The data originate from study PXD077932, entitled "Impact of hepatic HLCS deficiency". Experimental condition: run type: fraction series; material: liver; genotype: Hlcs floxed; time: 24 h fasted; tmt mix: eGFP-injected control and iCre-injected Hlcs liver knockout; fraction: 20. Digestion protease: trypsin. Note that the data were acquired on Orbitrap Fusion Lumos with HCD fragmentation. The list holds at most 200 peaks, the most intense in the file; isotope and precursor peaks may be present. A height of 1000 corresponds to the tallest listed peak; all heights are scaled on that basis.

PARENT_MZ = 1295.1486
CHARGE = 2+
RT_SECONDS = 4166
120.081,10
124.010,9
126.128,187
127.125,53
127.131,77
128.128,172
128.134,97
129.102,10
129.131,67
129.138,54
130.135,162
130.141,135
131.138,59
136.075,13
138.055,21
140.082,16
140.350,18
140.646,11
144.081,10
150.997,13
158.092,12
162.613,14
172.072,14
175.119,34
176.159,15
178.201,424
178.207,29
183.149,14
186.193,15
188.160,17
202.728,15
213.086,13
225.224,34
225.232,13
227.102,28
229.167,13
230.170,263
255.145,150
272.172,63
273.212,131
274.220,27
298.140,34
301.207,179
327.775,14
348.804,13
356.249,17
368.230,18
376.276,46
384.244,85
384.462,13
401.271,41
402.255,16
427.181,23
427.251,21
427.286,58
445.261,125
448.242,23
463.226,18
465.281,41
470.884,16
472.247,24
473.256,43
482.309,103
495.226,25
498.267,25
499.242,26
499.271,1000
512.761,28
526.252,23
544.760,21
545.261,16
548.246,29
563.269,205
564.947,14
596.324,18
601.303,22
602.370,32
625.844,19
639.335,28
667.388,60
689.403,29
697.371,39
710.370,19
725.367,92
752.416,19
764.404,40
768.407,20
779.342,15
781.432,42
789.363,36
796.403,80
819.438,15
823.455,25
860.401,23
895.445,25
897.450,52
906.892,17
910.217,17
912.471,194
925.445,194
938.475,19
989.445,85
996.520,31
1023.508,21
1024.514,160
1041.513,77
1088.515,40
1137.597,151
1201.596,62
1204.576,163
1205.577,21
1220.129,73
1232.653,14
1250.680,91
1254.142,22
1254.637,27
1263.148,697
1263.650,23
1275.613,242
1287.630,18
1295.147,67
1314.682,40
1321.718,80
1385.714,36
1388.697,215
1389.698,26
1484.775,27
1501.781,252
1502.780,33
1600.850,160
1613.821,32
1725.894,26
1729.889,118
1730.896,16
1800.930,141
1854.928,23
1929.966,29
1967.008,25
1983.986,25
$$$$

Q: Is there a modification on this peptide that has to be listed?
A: Yes. To report: a TMT 6/10/11-plex tag on the N-terminus and oxidation on M2.

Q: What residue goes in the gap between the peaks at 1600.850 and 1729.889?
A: Difference 129.039, in line with glutamate (E) (residue mass 129.043).

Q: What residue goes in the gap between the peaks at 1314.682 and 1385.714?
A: Gap: 71.032 | Match: alanine (A) | Residue mass: 71.037

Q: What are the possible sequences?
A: [TMT6plex]-AM[Oxidation]DPEAEVLLAYEMNGQPLPR
P(correct): 0.99
Next best: nothing close

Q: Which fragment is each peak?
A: 126.128 [reporter], 127.125 [reporter], 127.131 [reporter], 128.128 [reporter], 128.134 [reporter], 129.131 [reporter], 129.138 [reporter], 130.135 [reporter], 130.141 [reporter], 131.138 [reporter], 136.075 [immonium Y], 158.092 [y(1)-NH3], 175.119 [y(1)], 230.170 [whole tag], 255.145 [y(2)-NH3], 272.172 [y(2)], 273.212 [a(1)], 298.140 [internal PEA], 301.207 [b(1)], 368.230 [y(3)-NH3], 384.244 [b(2)-CH4SO], 427.181 [internal PEAE], 448.242 [b(2)], 465.281 [y(4)-NH3], 482.309 [y(4)], 499.271 [b(3)-CH4SO], 526.252 [internal PEAEV], 563.269 [b(3)], 596.324 [b(4)-CH4SO], 639.335 [internal PEAEVL], 667.388 [y(6)], 725.367 [b(5)-CH4SO], 764.404 [y(7)-NH3], 781.432 [y(7)], 789.363 [b(5)], 796.403 [b(6)-CH4SO], 860.401 [b(6)], 895.445 [y(8)-NH3], 912.471 [y(8)], 925.445 [b(7)-CH4SO], 989.445 [b(7)], 1023.508 [y(9)-H2O], 1024.514 [b(8)-CH4SO], 1041.513 [y(9)], 1088.515 [b(8)], 1137.597 [b(9)-CH4SO], 1201.596 [b(9)], 1204.576 [y(10)], 1205.577 [y(10) iso1], 1250.680 [b(10)-CH4SO], 1263.148 [precursor-CH4SO²⁺], 1263.650 [precursor-CH4SO²⁺ iso1], 1275.613 [y(11)], 1295.147 [precursor²⁺], 1314.682 [b(10)], 1321.718 [b(11)-CH4SO], 1385.714 [b(11)], 1388.697 [y(12)], 1389.698 [y(12) iso1], 1484.775 [b(12)-CH4SO], 1501.781 [y(13)], 1502.780 [y(13) iso1], 1600.850 [y(14)], 1613.821 [b(13)-CH4SO], 1729.889 [y(15)], 1730.896 [y(15) iso1], 1800.930 [y(16)], 1929.966 [y(17)]